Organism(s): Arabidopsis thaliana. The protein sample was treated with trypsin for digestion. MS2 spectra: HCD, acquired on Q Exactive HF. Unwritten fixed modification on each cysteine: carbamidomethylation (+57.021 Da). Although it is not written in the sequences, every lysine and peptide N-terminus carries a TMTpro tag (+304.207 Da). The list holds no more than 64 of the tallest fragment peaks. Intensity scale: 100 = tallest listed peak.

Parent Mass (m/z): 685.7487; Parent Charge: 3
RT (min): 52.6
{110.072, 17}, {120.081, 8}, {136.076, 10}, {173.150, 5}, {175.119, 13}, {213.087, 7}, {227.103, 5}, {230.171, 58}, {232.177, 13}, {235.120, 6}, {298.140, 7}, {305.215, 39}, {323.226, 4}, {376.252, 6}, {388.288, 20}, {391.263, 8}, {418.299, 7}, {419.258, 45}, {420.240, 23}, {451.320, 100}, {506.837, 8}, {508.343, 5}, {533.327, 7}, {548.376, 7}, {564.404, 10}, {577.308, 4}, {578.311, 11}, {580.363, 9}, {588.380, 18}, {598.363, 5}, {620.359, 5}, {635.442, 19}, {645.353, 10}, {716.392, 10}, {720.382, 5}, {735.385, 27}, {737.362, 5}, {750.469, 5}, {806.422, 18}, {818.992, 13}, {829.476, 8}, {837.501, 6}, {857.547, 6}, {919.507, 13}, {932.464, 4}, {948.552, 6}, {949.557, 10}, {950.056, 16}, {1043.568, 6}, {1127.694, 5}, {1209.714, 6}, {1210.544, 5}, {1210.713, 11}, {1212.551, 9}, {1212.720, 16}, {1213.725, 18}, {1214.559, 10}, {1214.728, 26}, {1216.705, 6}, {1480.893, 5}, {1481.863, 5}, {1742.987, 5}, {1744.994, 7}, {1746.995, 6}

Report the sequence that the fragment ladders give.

The precursor sits at m/z 685.7487 with charge 3+, so the neutral mass is 2054.224 Da.

y ladder, starting at 19.018 for water plus a proton, read from the C-terminus:
y1 451.320: +432.302 = K(+304.21)
y2 580.363: +129.043 = E
y4 1127.694: +547.331 = a gap, perhaps D + K(+304.21)
Last y ion to MH+: 927.54 = an open gap

Beginning at a proton (1.007), read the b ions from the N-terminus:
b1 419.258: +418.251 = N with the terminal +304.21
b3 645.353: +226.095 = a gap, perhaps E + P
b4 716.392: +71.039 = A
b5 829.476: +113.084 = L/I
b7 1043.568: +214.092 = a gap, perhaps D + V
Final b -> MH+ less water: 993.65 = an open gap

The complement of y 1127.694 lies 99.07 from b 829.476: V
The complement of y 1127.694 lies 115.02 from b 1043.568: D
The complement of y 580.363 lies 432.31 from b 1043.568: K(+304.21)

Result: N[gap 226.095]ALVDKEK, incomplete where a mass is shown. Leu and Ile weigh the same, so both are written L.

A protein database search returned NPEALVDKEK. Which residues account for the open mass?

226.095 = PE (calculated 226.095)
Calculated mass 2054.219 Da; observed 2054.224 Da.

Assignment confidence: firm, 99%
Peak labels: internal-PEA = 298.140; cleaved tag = 305.215; a1 = 391.263; b1 = 419.258; y1 = 451.320; y3++ = 506.837; y2 = 580.363; b3 = 645.353; b4 = 716.392; y9++ = 818.992; b5 = 829.476; b7 = 1043.568; y4 = 1127.694